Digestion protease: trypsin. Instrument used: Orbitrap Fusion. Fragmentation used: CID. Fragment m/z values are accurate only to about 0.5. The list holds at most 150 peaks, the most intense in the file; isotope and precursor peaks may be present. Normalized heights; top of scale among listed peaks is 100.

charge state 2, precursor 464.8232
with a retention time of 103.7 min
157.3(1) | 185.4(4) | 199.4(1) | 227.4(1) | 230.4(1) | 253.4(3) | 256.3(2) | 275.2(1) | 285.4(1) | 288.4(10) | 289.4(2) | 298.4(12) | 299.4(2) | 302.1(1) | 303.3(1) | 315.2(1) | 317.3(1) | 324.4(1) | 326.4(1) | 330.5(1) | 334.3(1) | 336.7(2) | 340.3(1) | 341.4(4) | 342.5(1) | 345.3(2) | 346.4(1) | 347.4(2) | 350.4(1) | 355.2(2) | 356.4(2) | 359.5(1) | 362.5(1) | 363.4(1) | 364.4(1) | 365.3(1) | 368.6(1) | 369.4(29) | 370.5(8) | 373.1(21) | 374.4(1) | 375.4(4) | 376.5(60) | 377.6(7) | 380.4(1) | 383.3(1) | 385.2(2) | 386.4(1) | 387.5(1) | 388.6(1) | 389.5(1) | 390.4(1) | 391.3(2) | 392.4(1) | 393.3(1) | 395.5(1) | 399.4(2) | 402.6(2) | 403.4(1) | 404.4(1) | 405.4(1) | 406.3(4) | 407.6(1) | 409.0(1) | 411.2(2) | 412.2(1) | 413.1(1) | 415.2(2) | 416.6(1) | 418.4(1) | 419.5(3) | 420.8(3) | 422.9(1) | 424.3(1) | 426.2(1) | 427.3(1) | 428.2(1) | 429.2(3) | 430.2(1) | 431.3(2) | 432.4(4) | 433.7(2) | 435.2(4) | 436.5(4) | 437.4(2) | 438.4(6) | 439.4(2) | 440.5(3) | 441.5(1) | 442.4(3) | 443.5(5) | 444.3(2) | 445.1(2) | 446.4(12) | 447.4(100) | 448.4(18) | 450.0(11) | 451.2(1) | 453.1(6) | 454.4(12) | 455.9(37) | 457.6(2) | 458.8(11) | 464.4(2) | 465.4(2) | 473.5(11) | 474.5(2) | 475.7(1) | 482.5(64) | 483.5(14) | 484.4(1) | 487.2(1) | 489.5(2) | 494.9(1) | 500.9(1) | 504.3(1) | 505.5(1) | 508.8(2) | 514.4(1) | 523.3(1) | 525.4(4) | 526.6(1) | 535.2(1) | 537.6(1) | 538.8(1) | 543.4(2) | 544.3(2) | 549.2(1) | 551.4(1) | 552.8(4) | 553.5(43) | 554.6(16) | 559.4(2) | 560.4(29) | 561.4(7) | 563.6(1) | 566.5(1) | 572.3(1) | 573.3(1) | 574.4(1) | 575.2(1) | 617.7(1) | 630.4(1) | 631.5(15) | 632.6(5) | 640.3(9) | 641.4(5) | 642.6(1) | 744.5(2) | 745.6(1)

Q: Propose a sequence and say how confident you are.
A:
* ALLALAK(tmt)	95%

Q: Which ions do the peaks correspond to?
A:
* 298.4 = b3+
* 369.4 = b4+
* 370.5 = b4+ isotope
* 373.1 = y5++
* 376.5 = y1+
* 377.6 = y1+ isotope
* 447.4 = y2+
* 448.4 = y2+ isotope
* 454.4 = a5+
* 455.9 = parent-H2O++
* 482.5 = b5+
* 483.5 = b5+ isotope
* 553.5 = b6+
* 554.6 = b6+ isotope
* 560.4 = y3+
* 561.4 = y3+ isotope
* 631.5 = y4+
* 632.6 = y4+ isotope

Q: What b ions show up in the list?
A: b3, b4, b5 and b6.